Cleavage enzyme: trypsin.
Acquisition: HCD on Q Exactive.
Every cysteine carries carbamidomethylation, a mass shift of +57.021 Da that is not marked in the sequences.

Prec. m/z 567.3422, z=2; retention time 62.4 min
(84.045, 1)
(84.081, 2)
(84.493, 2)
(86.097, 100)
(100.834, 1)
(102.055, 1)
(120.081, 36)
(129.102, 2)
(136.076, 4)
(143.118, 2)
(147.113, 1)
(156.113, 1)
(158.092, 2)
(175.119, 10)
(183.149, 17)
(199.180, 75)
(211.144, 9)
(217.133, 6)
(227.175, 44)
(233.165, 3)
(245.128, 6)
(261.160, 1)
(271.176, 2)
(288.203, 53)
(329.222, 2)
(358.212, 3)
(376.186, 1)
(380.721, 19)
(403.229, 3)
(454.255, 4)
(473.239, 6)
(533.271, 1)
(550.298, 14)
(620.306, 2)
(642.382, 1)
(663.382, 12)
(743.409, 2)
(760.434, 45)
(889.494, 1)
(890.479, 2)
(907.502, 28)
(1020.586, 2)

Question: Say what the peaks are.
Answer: 175.119 y1 +R; 288.203 y2 +L; 403.229 y3 +D; 550.298 y4 +F; 663.382 y5 +I; 760.434 y6 +P; 380.721 y6++; 907.502 y7 +F; 454.255 y7++; 1020.586 y8 +I; 227.175 b2 +II; 158.092 y1-NH3; 271.176 y2-NH3; 533.271 y4-NH3; 743.409 y6-NH3; 889.494 y7-H2O; 890.479 y7-NH3; 199.180 a2; 183.149 int(PI-CO); 211.144 int(PI); 217.133 int(FP-CO); 233.165 int(IF-CO); 245.128 int(FP); 261.160 int(IF); 358.212 int(IFP); 376.186 int(IFD); 473.239 int(PIFD); 86.097 immonium L/I; 120.081 immonium F

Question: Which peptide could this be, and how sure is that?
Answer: IIFPIFDLR
ID confidence: very strong
Other contenders: n/a

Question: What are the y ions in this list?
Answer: y1, y2, y3, y4, y5, y6, y7 and y8.